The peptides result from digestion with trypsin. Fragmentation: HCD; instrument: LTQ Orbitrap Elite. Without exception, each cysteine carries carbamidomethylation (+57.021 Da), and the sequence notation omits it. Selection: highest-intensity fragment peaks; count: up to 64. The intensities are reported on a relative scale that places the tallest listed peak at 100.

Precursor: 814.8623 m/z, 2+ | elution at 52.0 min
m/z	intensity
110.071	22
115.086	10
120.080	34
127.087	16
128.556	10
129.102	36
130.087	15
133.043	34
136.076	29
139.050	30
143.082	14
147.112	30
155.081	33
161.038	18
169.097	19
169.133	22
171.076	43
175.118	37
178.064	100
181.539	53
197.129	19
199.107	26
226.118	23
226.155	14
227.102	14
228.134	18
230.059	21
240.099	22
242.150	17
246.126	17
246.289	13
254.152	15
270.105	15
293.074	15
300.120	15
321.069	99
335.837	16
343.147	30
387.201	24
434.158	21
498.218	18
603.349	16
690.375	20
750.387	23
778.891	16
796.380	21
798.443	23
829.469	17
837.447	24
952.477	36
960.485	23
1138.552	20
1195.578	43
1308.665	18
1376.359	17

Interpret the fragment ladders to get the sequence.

Precursor m/z 814.8623 at 2+ works out to 1627.710 Da neutral mass.

Reading from the C-terminal end, the y series starts at water plus a proton (19.018):
y1 147.112: +128.094 = K
y ion 603.349: +456.237 = an unassigned stretch
y ion 690.375: +87.026 = S
y ion 837.447: +147.072 = F
y ion 952.477: +115.030 = D
y ion 1138.552: +186.075 = W
y ion 1195.578: +57.026 = G
y ion 1308.665: +113.087 = L/I
MH+ exceeds the last y ion by 320.05, corresponding to a mass that would fit C(+57.02) + C(+57.02)

b ladder from the N-terminus, baseline proton = 1.007:
b2 321.069: +320.062 = a mass that would fit C(+57.02) + C(+57.02)
b3 434.158: +113.089 = L/I

What the steps support is {320.062}LGWDFS{456.237}K; they leave the rest open. Read L as L or I.

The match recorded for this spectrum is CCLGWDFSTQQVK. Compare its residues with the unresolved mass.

C(cam)C(cam) weighs 320.061, for the gap of 320.062.
TQQV weighs 456.233, for the gap of 456.237.
The whole peptide comes to 1627.712 Da, against 1627.710 measured.

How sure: 99%
Ions assigned: 120.080 = F immonium, 129.102 = y1-H2O, 130.087 = y1-NH3, 133.043 = a1, 147.112 = y1, 293.074 = a2, 321.069 = b2, 434.158 = b3, 603.349 = y5, 690.375 = y6, 837.447 = y7, 952.477 = y8, 1138.552 = y9, 1195.578 = y10, 1308.665 = y11